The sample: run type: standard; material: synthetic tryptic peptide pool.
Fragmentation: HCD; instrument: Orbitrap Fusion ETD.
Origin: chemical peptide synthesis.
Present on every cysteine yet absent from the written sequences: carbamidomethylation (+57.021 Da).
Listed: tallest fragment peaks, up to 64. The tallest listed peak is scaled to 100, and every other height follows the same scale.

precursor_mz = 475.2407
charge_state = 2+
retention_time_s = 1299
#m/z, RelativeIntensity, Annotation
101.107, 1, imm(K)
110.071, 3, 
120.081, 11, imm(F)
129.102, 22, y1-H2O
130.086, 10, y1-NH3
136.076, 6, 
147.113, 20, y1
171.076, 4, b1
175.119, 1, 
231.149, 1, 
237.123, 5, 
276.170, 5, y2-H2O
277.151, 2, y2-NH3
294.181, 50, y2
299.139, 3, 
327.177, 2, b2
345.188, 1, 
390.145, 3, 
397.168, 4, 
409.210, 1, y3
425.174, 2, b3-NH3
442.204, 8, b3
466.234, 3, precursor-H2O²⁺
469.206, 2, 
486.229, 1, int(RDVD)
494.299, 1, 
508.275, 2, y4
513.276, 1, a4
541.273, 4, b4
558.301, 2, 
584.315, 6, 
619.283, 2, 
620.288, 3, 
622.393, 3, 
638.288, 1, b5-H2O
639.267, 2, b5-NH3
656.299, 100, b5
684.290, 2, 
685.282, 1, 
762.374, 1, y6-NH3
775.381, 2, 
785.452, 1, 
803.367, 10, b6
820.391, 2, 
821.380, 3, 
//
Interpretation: [+42.0106]-QRDVDFK
Certainty: 0.85
Other candidates: anything else 0.15
Mods: acetylation on the N-terminus
Calculated mass: 948.4665 Da
Precursor mass error: +0.4 ppm
Explained intensity: 83%
Cleavages seen: 6 of 6
Measured neutral mass: 948.467 Da